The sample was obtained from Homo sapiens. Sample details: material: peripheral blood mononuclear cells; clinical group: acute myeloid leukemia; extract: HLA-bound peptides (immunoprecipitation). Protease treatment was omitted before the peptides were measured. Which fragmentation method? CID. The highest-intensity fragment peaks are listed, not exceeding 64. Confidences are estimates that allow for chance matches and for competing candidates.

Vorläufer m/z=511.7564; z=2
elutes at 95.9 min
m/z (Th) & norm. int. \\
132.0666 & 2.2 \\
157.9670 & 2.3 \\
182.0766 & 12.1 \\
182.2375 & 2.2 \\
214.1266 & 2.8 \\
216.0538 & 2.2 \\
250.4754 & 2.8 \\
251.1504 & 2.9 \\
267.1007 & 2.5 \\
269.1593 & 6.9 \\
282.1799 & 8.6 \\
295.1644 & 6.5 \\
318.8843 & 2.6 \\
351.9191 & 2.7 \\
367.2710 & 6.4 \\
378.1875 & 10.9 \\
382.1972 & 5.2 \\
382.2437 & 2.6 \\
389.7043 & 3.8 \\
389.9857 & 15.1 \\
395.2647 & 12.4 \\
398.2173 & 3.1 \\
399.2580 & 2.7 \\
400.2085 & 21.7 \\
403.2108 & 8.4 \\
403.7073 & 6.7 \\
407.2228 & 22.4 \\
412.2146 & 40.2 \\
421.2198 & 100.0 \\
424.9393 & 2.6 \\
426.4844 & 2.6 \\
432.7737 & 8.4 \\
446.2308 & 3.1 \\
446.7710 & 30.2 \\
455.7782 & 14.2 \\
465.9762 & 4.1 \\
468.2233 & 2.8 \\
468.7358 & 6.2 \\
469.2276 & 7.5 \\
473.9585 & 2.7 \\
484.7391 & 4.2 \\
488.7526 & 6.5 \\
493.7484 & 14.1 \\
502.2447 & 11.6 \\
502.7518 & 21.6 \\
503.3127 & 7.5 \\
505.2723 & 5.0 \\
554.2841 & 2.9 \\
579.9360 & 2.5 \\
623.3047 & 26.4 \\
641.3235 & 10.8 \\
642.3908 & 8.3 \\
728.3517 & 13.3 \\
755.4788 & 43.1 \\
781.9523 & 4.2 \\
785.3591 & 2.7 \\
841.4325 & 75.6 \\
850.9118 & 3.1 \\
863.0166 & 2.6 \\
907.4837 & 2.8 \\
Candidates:
1) GRWPGSSLY	very high
Modified residues: none
Mass error: +0.1 ppm
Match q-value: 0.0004
From protein: Delta(14)-sterol reductase LBR (LBR, Q14739)
Protein positions: 14-22
Organism: Homo sapiens
Neutral mass: 1021.498 Da
Labelled peaks:
mz,ion
295.1644,y2
382.1972,y3
469.2276,y4
623.3047,y6
214.1266,b2
400.2085,b3
554.2841,b5
641.3235,b6
728.3517,b7
841.4325,b8
421.2198,b8^2+
412.2146,b8-H2O^2+
502.7518,precursor-H2O^2+